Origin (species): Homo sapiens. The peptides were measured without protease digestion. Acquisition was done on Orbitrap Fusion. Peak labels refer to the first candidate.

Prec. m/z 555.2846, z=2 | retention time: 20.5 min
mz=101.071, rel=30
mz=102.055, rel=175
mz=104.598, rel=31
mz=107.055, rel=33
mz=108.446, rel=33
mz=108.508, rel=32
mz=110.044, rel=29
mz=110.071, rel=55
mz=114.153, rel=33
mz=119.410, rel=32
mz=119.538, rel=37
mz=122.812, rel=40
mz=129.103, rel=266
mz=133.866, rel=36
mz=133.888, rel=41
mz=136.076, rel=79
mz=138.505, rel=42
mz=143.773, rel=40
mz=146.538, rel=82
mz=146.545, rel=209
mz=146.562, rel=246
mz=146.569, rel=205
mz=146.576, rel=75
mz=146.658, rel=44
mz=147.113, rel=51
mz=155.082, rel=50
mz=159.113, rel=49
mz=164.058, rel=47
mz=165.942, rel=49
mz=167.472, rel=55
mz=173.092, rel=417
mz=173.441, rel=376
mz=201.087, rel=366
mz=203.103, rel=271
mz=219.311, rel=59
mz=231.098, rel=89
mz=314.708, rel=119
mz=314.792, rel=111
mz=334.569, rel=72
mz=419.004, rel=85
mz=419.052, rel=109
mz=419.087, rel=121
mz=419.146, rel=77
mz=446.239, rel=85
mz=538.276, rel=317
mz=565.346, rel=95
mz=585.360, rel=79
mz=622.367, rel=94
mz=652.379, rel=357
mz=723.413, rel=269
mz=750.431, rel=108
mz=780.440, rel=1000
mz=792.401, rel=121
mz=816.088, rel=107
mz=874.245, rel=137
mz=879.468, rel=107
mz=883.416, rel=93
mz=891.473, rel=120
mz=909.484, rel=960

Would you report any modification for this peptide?
No, none to report.

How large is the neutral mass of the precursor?
That works out to 1108.555 Da: (m/z − 1.00728) × 2.

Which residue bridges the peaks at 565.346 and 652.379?
Gap of 87.033 observed, consistent with residue mass 87.032 for serine (S).

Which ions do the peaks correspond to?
[(565.346, "y4"), (652.379, "y5 +S"), (723.413, "y6 +A"), (780.440, "y7 +G"), (909.484, "y8 +E"), (201.087, "b2 +AE"), (891.473, "y8-18"), (446.239, "y8-18^2"), (173.092, "a2"), (102.055, "immonium E"), (136.076, "immonium Y")]

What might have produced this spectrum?
AEEGASYRKV, confident